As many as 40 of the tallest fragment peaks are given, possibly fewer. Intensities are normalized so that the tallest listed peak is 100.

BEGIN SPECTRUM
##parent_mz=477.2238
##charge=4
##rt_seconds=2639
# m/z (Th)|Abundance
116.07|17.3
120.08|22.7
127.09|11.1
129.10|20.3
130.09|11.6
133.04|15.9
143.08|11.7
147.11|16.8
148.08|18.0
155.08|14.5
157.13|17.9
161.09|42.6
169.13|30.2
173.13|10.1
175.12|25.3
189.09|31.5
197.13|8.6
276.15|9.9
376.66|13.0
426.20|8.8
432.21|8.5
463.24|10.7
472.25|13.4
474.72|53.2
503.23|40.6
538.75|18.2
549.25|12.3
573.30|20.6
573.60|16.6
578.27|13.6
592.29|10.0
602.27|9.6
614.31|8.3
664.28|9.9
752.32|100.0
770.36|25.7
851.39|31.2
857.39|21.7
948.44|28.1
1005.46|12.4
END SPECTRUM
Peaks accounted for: 175.12 is y1 | 463.24 is y3 | 578.27 is y4 | 752.32 is y5 | 376.66 is y5++ | 851.39 is y6 | 426.20 is y6++ | 948.44 is y7 | 474.72 is y7++ | 1005.46 is y8 | 503.23 is y8++ | 538.75 is y9++ | 602.27 is y15+++ | 189.09 is b2 | 573.30 is b5 | 161.09 is a2 | 127.09 is GP-CO internal | 155.08 is GP internal | 169.13 is PV-CO internal | 197.13 is PV internal | 472.25 is SIRD internal | 133.04 is immonium C(cam)
Peptide: TSIRDPC(cam)AGPVC(pam)DC(cam)KR
ID confidence: 0.90
Elemental formula: C75H128N26O26S3
Calculated monoisotopic mass: 1904.8655 Da
Mass error: +0.3 ppm
Intensity explained: 67%
Backbone bonds with an ion: 11 of 15
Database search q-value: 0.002
Protein: Voltage-dependent calcium channel subunit alpha-2/delta-1 (Cacna2d1, O08532)
Location: 828-843

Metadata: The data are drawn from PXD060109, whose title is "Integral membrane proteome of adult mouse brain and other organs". Sample organism: Mus musculus. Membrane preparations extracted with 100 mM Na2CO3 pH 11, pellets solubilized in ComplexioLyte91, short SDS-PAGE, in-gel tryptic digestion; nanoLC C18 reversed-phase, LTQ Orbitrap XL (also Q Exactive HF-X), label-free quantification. Experimental condition: genotype: wild type; material: skeletal muscle; extract: integral membrane fraction (carbonate-extracted); time: adult. Digestion of the proteins employed trypsin.